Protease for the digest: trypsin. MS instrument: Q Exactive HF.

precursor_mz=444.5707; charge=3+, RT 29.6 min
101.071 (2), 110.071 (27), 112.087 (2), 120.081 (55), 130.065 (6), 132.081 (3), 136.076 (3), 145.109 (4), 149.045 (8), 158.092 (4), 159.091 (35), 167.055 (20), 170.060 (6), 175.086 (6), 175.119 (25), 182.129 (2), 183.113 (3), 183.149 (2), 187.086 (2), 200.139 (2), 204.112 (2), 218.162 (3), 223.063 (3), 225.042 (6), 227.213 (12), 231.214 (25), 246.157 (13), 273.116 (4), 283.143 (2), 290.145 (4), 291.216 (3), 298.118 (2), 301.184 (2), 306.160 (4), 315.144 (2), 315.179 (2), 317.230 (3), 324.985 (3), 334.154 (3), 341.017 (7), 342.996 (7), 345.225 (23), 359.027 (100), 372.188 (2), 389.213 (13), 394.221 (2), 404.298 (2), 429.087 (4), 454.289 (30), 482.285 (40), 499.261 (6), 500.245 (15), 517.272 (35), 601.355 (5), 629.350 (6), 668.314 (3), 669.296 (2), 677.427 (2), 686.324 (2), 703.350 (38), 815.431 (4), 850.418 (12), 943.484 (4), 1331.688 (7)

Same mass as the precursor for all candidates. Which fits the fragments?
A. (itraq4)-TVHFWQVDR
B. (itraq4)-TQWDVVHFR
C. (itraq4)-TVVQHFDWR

Select A ((itraq4)-TVHFWQVDR).

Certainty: firm, 99%
Explained peaks: 101.071 Q immonium, 110.071 H immonium, 112.087 R-NH3 immonium, 120.081 F immonium, 145.109 cleaved tag, 158.092 y(1)-NH3, 159.091 W immonium, 175.119 y(1), 218.162 a(1), 246.157 b(1), 273.116 y(2)-NH3, 290.145 y(2), 306.160 int(FW-CO), 315.144 int(WQ), 315.179 b(4)^2, 317.230 a(2), 334.154 int(FW), 345.225 b(2), 372.188 y(3)-NH3, 389.213 y(3), 454.289 a(3), 482.285 b(3), 499.261 y(4)-H2O, 500.245 y(4)-NH3, 517.272 y(4), 601.355 a(4), 629.350 b(4), 686.324 y(5)-NH3, 703.350 y(5), 815.431 b(5), 850.418 y(6), 943.484 b(6), 1331.688 parent